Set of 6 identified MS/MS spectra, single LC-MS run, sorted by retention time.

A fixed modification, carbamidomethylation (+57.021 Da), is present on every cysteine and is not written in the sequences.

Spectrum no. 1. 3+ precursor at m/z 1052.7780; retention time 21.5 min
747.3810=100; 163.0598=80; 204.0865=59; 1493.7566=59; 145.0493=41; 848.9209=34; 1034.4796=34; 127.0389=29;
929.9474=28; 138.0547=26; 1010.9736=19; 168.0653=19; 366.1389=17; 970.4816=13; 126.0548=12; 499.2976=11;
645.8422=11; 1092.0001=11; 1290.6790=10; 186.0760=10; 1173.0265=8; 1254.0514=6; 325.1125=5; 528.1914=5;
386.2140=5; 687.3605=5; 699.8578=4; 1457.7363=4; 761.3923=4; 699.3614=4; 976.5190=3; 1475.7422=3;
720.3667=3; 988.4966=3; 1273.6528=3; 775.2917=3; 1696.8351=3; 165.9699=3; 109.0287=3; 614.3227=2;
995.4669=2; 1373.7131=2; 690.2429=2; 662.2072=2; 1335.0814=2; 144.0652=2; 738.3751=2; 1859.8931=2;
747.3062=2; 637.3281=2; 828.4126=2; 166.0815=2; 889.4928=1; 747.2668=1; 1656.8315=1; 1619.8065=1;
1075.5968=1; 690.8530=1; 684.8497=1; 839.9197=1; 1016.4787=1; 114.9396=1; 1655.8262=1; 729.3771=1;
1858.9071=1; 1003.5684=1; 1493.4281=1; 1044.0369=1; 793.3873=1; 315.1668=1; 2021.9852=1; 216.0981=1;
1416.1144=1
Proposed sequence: TN[Glycan:HexNAc2Hex9]VSKFDLPNR selected as M+1
ID confidence: 0.90
Peaks accounted for: Y1++ = 747.3810 | ox HexNAc = 204.0865 | Y1 = 1493.7566 | Y2++ = 848.9209 | Y3++ = 929.9474 | ox HexNAc fragment = 138.0547 | Y4++ = 1010.9736 | ox HexNAc-2H2O = 168.0653 | ox HexHexNAc = 366.1389 | y4 = 499.2976 | Y0++ = 645.8422 | Y5++ = 1092.0001 | Y0 = 1290.6790 | ox HexNAc-H2O = 186.0760 | ox Hex2HexNAc = 528.1914 | y3 = 386.2140 | y6 = 761.3923 | y8 = 976.5190 | Y2 = 1696.8351 | y5 = 614.3227 | ox HexNAc fragment = 144.0652 | y7 = 889.4928 | y9 = 1075.5968 | Y3 = 1858.9071 | b3 = 315.1668 | b2 = 216.0981

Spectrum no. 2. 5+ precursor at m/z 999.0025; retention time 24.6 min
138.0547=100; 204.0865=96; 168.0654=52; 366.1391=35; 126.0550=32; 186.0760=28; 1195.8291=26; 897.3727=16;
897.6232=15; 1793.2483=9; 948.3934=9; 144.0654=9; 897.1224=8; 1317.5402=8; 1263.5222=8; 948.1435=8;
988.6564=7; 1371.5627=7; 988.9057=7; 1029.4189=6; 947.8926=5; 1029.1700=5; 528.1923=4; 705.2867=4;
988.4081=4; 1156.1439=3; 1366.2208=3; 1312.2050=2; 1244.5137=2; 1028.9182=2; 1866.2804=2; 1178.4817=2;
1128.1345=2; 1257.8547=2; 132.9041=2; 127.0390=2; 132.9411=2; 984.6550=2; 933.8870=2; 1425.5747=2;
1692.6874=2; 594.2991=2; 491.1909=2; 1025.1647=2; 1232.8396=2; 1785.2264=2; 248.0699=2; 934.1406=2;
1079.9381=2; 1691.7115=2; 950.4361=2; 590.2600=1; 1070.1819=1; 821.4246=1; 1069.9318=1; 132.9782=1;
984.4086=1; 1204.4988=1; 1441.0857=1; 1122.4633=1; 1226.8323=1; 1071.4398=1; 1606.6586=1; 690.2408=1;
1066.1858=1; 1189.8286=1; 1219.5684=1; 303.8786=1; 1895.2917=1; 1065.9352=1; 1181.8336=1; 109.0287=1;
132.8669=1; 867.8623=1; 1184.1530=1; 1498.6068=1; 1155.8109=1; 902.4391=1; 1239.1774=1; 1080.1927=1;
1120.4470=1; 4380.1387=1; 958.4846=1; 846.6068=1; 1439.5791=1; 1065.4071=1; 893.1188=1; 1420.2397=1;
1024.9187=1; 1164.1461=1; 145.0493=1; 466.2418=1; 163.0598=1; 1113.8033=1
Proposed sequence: SCKDVDECALGTHN[Glycan:HexNAc4Hex4Fuc1]CSEAETCHNIQGSFR selected as M+2
ID confidence: 0.90
Peaks accounted for: ox HexNAc fragment = 138.0547 | ox HexNAc = 204.0865 | ox HexNAc-2H2O = 168.0654 | ox HexHexNAc = 366.1391 | ox HexNAc-H2O = 186.0760 | Y1+++ = 1195.8291 | Y1++++ iso1 = 897.3727 | Y1++++ iso2 = 897.6232 | Y1++ = 1793.2483 | Y2++++ iso2 = 948.3934 | ox HexNAc fragment = 144.0654 | Y1++++ = 897.1224 | Y3+++ = 1317.5402 | Y2+++ = 1263.5222 | Y2++++ iso1 = 948.1435 | Y3++++ iso1 = 988.6564 | Y4+++ = 1371.5627 | Y3++++ iso2 = 988.9057 | Y4++++ iso2 = 1029.4189 | Y2++++ = 947.8926 | Y4++++ iso1 = 1029.1700 | ox Hex2HexNAc = 528.1923 | b6 = 705.2867 | Y3++++ = 988.4081 | Y2+Fuc+++ = 1312.2050 | Y1+Fuc+++ = 1244.5137 | Y4++++ = 1028.9182 | Y1+Fuc++ = 1866.2804 | b10 = 1178.4817 | Y0+++ = 1128.1345 | Y2+Fuc++++ iso1 = 984.6550 | Y5+++ = 1425.5747 | y5 = 594.2991 | b4 = 491.1909 | b2 = 248.0699 | Y0++ = 1691.7115 | b5 = 590.2600 | y7 = 821.4246 | Y2+Fuc++++ = 984.4086 | y10 = 1219.5684 | y18-NH3++ = 1065.9352 | y8 = 958.4846 | b9 = 1065.4071 | y4 = 466.2418

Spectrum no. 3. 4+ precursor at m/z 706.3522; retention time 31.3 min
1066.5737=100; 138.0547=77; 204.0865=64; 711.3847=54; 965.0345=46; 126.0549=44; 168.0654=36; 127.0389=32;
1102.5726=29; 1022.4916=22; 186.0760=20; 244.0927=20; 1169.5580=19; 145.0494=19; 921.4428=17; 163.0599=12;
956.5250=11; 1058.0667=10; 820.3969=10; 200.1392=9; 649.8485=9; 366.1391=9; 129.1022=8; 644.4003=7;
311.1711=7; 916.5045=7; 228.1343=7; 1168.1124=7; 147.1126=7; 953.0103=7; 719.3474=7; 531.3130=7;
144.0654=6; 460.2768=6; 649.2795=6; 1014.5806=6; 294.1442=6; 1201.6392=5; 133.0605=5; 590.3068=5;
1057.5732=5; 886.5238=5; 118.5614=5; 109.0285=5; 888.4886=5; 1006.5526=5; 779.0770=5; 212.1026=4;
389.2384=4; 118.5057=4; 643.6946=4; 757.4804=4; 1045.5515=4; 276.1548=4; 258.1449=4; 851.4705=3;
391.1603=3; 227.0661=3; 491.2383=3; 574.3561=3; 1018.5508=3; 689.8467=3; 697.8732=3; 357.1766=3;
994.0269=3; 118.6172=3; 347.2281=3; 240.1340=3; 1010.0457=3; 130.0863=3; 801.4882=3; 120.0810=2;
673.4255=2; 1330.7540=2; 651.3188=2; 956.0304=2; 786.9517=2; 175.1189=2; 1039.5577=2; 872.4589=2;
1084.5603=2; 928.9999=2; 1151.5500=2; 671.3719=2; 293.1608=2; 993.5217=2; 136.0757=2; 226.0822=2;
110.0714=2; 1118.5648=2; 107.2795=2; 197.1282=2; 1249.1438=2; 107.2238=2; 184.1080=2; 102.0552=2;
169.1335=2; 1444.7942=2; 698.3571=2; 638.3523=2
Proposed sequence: NLEKN[Glycan:HexNAc2Hex3]STKQEILAALEK selected as M+1
ID confidence: 0.90
Peaks accounted for: Y1++ = 1066.5737 | ox HexNAc fragment = 138.0547 | ox HexNAc = 204.0865 | Y1+++ = 711.3847 | Y0++ = 965.0345 | ox HexNAc-2H2O = 168.0654 | ox HexNAc-H2O = 186.0760 | a2 = 200.1392 | ox HexHexNAc = 366.1391 | y1-H2O = 129.1022 | y6 = 644.4003 | b2 = 228.1343 | Y2++ = 1168.1124 | y1 = 147.1126 | y5 = 531.3130 | ox HexNAc fragment = 144.0654 | y4 = 460.2768 | y9 = 1014.5806 | y8 = 886.5238 | Y2+++ = 779.0770 | y3 = 389.2384 | Y0+++ = 643.6946 | y7 = 757.4804 | y2 = 276.1548 | y2-H2O = 258.1449 | y15++ = 851.4705 | b3 = 357.1766 | y1-NH3 = 130.0863 | y12 = 1330.7540 | y14++ = 786.9517 | Y3++ = 1249.1438 | imm. E = 102.0552 | y13 = 1444.7942

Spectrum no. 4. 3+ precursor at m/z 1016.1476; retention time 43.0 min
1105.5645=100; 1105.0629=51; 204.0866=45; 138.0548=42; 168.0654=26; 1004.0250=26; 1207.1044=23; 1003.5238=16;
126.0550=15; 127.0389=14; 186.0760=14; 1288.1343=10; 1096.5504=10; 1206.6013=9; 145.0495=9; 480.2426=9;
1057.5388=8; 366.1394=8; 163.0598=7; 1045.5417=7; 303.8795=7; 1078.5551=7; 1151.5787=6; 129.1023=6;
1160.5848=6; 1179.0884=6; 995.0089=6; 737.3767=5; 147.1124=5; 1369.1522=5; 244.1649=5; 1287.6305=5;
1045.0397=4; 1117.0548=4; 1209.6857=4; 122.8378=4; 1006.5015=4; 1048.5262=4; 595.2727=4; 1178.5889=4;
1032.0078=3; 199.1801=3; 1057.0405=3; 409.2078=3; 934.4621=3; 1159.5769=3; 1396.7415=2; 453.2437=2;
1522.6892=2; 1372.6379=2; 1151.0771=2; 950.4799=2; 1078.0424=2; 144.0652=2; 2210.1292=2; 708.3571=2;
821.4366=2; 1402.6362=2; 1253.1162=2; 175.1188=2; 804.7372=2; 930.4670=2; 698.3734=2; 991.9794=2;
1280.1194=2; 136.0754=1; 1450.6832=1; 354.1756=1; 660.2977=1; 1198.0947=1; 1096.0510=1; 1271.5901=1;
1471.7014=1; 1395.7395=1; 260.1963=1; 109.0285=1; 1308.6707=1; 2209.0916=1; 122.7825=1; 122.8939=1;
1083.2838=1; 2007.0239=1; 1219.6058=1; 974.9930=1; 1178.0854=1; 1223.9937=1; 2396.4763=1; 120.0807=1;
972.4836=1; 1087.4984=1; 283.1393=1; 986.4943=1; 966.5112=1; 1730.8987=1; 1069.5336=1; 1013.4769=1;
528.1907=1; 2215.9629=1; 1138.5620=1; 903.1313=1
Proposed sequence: LIDNN[Glycan:HexNAc2Hex3Fuc1]KTEKEILDAFDK selected as M+2
ID confidence: 0.90
Peaks accounted for: Y1++ iso1 = 1105.5645 | Y1++ = 1105.0629 | ox HexNAc = 204.0866 | ox HexNAc fragment = 138.0548 | ox HexNAc-2H2O = 168.0654 | Y0++ iso1 = 1004.0250 | Y2++ iso1 = 1207.1044 | Y0++ = 1003.5238 | ox HexNAc-H2O = 186.0760 | Y3++ iso1 = 1288.1343 | Y2++ = 1206.6013 | y4 = 480.2426 | ox HexHexNAc = 366.1394 | y1-H2O = 129.1023 | Y1+Fuc++ iso2 = 1179.0884 | y1 = 147.1124 | Y3++ = 1287.6305 | y5 = 595.2727 | Y1+Fuc++ iso1 = 1178.5889 | a2 = 199.1801 | y3 = 409.2078 | y8 = 950.4799 | ox HexNAc fragment = 144.0652 | y6 = 708.3571 | y7 = 821.4366 | Y2+++ = 804.7372 | b16++ = 930.4670 | b6 = 698.3734 | y11 = 1308.6707 | Y1 = 2209.0916 | Y1+Fuc++ = 1178.0854 | imm. F = 120.0807 | ox Hex2HexNAc = 528.1907

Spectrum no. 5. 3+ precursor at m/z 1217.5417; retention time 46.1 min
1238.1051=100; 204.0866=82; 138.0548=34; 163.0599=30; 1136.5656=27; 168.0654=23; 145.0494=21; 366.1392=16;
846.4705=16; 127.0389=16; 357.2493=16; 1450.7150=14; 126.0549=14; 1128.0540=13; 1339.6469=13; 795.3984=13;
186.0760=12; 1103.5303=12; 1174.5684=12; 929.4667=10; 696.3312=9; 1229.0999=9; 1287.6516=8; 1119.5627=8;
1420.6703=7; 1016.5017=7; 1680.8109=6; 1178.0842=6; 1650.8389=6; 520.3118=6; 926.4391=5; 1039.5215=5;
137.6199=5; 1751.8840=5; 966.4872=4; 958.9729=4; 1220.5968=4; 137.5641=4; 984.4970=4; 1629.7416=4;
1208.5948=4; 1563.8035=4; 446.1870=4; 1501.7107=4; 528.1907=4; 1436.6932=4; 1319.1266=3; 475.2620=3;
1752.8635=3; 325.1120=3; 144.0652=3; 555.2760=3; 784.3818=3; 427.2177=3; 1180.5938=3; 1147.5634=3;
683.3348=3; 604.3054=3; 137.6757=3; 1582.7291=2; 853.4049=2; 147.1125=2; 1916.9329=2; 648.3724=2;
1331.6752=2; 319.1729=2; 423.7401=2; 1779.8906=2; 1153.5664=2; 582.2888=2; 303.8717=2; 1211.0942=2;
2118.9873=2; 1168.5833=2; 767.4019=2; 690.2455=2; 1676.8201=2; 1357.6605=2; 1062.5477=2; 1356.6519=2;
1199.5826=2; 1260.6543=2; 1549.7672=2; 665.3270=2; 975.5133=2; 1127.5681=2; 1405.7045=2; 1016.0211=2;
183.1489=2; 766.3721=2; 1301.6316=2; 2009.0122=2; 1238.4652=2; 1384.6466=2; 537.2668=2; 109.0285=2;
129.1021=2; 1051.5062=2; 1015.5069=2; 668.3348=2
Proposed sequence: DSSGVIHVMLN[Glycan:HexNAc2Hex6]GSEPTGAYPIK
ID confidence: 0.90
Peaks accounted for: Y1++ = 1238.1051 | ox HexNAc = 204.0866 | ox HexNAc fragment = 138.0548 | Y0++ = 1136.5656 | ox HexNAc-2H2O = 168.0654 | ox HexHexNAc = 366.1392 | y8 = 846.4705 | y3 = 357.2493 | Y2++ = 1339.6469 | b8 = 795.3984 | ox HexNAc-H2O = 186.0760 | b7 = 696.3312 | y11 = 1119.5627 | Y3++ = 1420.6703 | y4 = 520.3118 | b9 = 926.4391 | b10 = 1039.5215 | b5 = 446.1870 | Y4++ = 1501.7107 | ox Hex2HexNAc = 528.1907 | ox HexNAc fragment = 144.0652 | Y5++ = 1582.7291 | y1 = 147.1125 | y6 = 648.3724 | y8++ = 423.7401 | b11 = 1153.5664 | a8 = 767.4019 | y10 = 1062.5477 | y9 = 975.5133 | y1-H2O = 129.1021 | a7 = 668.3348

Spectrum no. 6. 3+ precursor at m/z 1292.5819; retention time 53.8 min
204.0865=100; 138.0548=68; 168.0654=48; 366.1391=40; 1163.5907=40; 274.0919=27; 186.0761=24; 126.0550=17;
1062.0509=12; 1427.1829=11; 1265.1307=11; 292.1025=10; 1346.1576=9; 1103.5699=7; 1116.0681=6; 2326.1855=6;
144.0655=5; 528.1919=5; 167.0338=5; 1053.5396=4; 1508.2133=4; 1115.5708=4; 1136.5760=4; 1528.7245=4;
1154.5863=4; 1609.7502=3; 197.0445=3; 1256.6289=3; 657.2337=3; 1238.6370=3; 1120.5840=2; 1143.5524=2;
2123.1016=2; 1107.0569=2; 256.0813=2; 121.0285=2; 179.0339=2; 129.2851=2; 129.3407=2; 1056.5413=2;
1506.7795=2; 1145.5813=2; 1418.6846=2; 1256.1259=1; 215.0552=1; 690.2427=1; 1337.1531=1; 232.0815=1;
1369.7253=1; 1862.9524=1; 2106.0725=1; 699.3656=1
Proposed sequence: VDKDLQSLEDILHQVEN[Glycan:HexNAc4Hex4NeuAc1]K selected as M+1
ID confidence: 0.90
Peaks accounted for: ox HexNAc = 204.0865 | ox HexNAc fragment = 138.0548 | ox HexNAc-2H2O = 168.0654 | ox HexHexNAc = 366.1391 | Y1++ = 1163.5907 | ox NeuAc-H2O = 274.0919 | ox HexNAc-H2O = 186.0761 | Y0++ = 1062.0509 | Y4++ = 1427.1829 | Y2++ = 1265.1307 | ox NeuAc = 292.1025 | Y3++ = 1346.1576 | Y1 = 2326.1855 | ox HexNAc fragment = 144.0655 | ox Hex2HexNAc = 528.1919 | Y5++ = 1508.2133 | b11 = 1256.6289 | ox HexHexNAcNeuAc = 657.2337 | b11-H2O = 1238.6370 | b10 = 1143.5524 | Y0 = 2123.1016 | b13 = 1506.7795 | b12 = 1369.7253 | b16 = 1862.9524 | b6 = 699.3656

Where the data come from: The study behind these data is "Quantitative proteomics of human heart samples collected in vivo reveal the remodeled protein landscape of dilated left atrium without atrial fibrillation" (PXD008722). Organism: Homo sapiens. Tissue homogenized, TCA precipitated, reduced/alkylated, Lys-C/trypsin in-solution digest, C18 SepPak desalting, high-pH reversed-phase prefractionation into 12 fractions; nano-LC C18 1 h gradient, Q Exactive HF, positive ESI, data-dependent Top12 HCD. Sample details: material: right atrium biopsy; clinical group: mitral valve regurgitation; fraction: 8. Enzyme used for proteolysis: trypsin. Ions fragmented via HCD.